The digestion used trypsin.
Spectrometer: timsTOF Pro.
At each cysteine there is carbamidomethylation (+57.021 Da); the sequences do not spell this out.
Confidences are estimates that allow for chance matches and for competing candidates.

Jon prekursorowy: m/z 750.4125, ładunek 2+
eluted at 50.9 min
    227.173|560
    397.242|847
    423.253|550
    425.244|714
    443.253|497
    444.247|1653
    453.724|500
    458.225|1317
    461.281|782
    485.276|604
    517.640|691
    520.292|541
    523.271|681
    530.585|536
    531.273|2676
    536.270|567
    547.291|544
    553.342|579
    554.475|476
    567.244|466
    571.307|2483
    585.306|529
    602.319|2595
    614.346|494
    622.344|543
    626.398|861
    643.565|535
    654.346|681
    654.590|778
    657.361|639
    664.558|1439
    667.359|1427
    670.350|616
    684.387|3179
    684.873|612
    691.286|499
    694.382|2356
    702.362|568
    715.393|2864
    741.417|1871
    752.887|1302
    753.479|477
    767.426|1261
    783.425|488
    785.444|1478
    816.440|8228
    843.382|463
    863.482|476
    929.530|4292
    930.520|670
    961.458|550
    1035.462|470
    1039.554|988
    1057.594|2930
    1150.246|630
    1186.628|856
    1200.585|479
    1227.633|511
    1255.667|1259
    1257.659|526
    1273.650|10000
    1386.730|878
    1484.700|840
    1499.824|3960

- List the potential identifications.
  IISEQITLASPAEK - 0.99

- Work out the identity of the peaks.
    1273.650 y12
  816.440 y8
  929.530 y9
  1499.824 precursor
  684.387 b6
  1057.594 y10
  715.393 y7
  531.273 y5
  602.319 y6
  571.307 b5
  741.417 precursor-18(2+)
  444.247 y4
  785.444 b7
  667.359 b6-17
  458.225 ISEQ internal
  767.426 b7-18
  1255.667 y12-18
  1039.554 b10-17
  1386.730 y13
  1186.628 y11
  425.244 b4-18
  684.873 y13-18(2+)
  227.173 b2
  520.292 y10-18(2+)
  585.306 y11-17(2+)
  443.253 b4

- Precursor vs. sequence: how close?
  The calculated m/z is 750.4194, so the error is -9.2 ppm.